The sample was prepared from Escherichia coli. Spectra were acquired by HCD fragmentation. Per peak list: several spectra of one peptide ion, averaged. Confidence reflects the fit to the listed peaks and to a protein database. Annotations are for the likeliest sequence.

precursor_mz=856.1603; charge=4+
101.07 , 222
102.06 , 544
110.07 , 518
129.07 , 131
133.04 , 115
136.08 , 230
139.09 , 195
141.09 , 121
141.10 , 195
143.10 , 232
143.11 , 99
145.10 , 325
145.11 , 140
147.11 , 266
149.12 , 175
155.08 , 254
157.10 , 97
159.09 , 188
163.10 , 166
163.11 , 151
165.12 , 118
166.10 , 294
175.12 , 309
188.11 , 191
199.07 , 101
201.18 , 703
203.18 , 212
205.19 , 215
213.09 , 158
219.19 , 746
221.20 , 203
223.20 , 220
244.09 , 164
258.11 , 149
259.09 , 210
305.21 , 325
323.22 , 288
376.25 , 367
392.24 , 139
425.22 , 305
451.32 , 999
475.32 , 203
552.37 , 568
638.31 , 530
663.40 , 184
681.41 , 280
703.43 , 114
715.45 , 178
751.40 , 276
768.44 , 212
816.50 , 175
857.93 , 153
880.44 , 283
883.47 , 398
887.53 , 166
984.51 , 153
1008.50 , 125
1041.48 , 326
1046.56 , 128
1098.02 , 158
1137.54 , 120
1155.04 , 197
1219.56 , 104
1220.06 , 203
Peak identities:
y1 451.32
y2 552.37
y3 681.41
y4 768.44
y5 883.47
y6 984.51
b1 392.24
b3 638.31
b4 751.40
b5 880.44
b6 1008.50
b7 1137.54
b14^2 1041.48
b15^2 1098.02
b16^2 1155.04
b17^2 1219.56
y3-H2O 663.40
imm. Q 101.07
imm. E 102.06
imm. C(cam) 133.04
intact tag 305.21
b17^2 M+1 1220.06
Interpretation: [iTRAQ8plex]-SMDLEQEC[Carbamidomethyl]EQLREELNETN[Deamidated]SETK[iTRAQ8plex]
Confidence: 99%
Mods: an iTRAQ 8-plex tag on the N-terminus, carbamidomethylation on C8, deamidation on N19 and an iTRAQ 8-plex tag on K23
Formula: C125[13C]14H229N37[15N]2O56S2
Theoretical neutral mass: 3420.6122 Da
Share of listed intensity explained: 40%
Backbone bonds with an ion: 15 of 22
Protein match: DNA-directed RNA polymerase subunit beta' (rpoC, P0A8T7)
Species: Escherichia coli